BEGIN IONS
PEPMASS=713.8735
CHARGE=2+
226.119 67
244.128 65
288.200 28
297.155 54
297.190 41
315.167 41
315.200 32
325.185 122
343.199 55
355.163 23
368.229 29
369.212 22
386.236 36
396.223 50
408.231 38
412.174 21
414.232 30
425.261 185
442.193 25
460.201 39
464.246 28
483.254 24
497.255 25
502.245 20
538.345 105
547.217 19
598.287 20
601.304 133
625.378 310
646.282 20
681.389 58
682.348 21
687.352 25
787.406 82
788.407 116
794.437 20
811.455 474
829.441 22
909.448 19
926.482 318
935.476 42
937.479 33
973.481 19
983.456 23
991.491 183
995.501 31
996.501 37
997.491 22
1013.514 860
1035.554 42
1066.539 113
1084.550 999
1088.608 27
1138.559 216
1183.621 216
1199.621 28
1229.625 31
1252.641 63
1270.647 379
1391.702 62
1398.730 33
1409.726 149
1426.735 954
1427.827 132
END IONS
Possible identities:
1) GVSVASDWSIHLR [0.99]
Elemental formula: C63H99N19O19
Precursor mass error: -2.8 ppm
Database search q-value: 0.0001
Residues the ladder does not order: G1-V2
Identified fragments:
m/z 288.200: y2
m/z 425.261: y3
m/z 538.345: y4
m/z 625.378: y5
m/z 811.455: y6
m/z 926.482: y7
m/z 1013.514: y8
m/z 1084.550: y9
m/z 1183.621: y10
m/z 1270.647: y11
m/z 244.128: b3
m/z 343.199: b4
m/z 414.232: b5
m/z 1252.641: b12
m/z 408.231: y3-NH3
m/z 794.437: y6-NH3
m/z 909.448: y7-NH3
m/z 995.501: y8-H2O
m/z 1066.539: y9-H2O
m/z 226.119: b3-H2O
m/z 325.185: b4-H2O
m/z 396.223: b5-H2O
m/z 483.254: b6-H2O
m/z 598.287: b7-H2O
m/z 315.200: a4
m/z 386.236: a5
m/z 1426.735: parent
m/z 996.501: y8-H2O iso1

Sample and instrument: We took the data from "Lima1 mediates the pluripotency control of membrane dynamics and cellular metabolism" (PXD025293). Organism: Mus musculus. Experimental condition: treatment: proximity-dependent biotinylation of Lima1 interactors; extract: anti-biotin antibody enrichment of biotinylated peptides. Proteolysis was carried out with trypsin. MS instrument: timsTOF Pro. Where isotope peaks gave a fragment's charge, it was converted to its singly charged m/z.